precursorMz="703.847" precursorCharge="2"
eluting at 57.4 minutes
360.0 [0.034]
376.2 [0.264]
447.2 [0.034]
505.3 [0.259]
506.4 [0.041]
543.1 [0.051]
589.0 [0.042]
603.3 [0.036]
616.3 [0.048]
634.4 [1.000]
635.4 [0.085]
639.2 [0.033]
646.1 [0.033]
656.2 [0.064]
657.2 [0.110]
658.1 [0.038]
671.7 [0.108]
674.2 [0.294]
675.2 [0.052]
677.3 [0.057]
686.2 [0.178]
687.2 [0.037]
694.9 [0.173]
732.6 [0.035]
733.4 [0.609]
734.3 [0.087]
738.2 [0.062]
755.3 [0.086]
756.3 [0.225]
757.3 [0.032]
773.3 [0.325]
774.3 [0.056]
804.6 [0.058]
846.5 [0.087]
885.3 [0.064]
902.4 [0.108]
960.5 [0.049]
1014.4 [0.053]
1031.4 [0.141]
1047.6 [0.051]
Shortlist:
1. DDESNLVEEK[+229.1629], probability 0.99
Intensity explained: 88%
Stretches of unproven order: none
Ions assigned: b3 = 360.0; y1 = 376.2; b4 = 447.2; y2 = 505.3; y2 M+1 = 506.4; b5-H2O = 543.1; y8(2+) = 589.0; y3-H2O = 616.3; y3 = 634.4; y3 M+1 = 635.4; b6-H2O = 656.2; b6-NH3 = 657.2; b6-NH3 M+1 = 658.1; b6 = 674.2; b6 M+1 = 675.2; precursor-H2O(2+) = 694.9; y4 = 733.4; y4 M+1 = 734.3; b7-H2O = 755.3; b7-NH3 = 756.3; b7-NH3 M+1 = 757.3; b7 = 773.3; b7 M+1 = 774.3; y5 = 846.5; b8-NH3 = 885.3; b8 = 902.4; y6 = 960.5; b9-NH3 = 1014.4; b9 = 1031.4; y7 = 1047.6

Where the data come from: The biological source of the sample is Homo sapiens. The proteins had been digested by trypsin. Tandem mass spectra were obtained on Orbitrap Fusion Lumos by means of CID fragmentation. The fragment scans are low resolution (about ±0.5 m/z).